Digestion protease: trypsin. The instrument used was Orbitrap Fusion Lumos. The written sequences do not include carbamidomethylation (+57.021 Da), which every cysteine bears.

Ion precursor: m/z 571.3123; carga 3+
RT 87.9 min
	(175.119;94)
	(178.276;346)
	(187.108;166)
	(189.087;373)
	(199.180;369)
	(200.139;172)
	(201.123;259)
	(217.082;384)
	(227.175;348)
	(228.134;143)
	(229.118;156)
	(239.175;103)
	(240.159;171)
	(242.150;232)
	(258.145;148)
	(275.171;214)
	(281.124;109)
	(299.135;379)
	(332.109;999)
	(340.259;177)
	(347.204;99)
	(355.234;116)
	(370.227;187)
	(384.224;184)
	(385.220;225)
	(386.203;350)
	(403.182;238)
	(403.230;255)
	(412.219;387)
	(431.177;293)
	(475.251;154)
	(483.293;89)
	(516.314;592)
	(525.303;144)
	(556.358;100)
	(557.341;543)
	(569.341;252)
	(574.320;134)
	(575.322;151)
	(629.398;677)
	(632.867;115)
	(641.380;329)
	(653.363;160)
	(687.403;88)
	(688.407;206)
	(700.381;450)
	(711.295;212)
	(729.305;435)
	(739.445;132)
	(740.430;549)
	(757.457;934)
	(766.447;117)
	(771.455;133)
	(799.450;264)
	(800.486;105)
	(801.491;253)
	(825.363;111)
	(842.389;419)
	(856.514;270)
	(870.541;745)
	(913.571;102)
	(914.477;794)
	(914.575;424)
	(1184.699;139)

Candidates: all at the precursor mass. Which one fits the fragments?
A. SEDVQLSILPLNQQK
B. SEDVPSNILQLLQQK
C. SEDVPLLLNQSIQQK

Result: B, SEDVPSNILQLLQQK.

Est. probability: 0.99
Ion assignments: y2 = 275.171, y3 = 403.230, y4 = 516.314, y5 = 629.398, y6 = 757.457, y7 = 870.541, y10 = 1184.699, y11++ = 641.380, b2 = 217.082, b3 = 332.109, b4 = 431.177, b7 = 729.305, b8 = 842.389, y2-NH3 = 258.145, y3-H2O = 385.220, y3-NH3 = 386.203, y6-NH3 = 740.430, y11-NH3++ = 632.867, b7-H2O = 711.295, b8-NH3 = 825.363, a2 = 189.087, a4 = 403.182, internal-IL-CO = 199.180, internal-NI-CO = 200.139, internal-IL = 227.175, internal-NI = 228.134, internal-LQ = 242.150, internal-PSN-H2O = 281.124, internal-PSN = 299.135, internal-ILQ = 355.234, internal-PSNI = 412.219, internal-QLLQ = 483.293, internal-PSNIL = 525.303, internal-PSNILQ = 653.363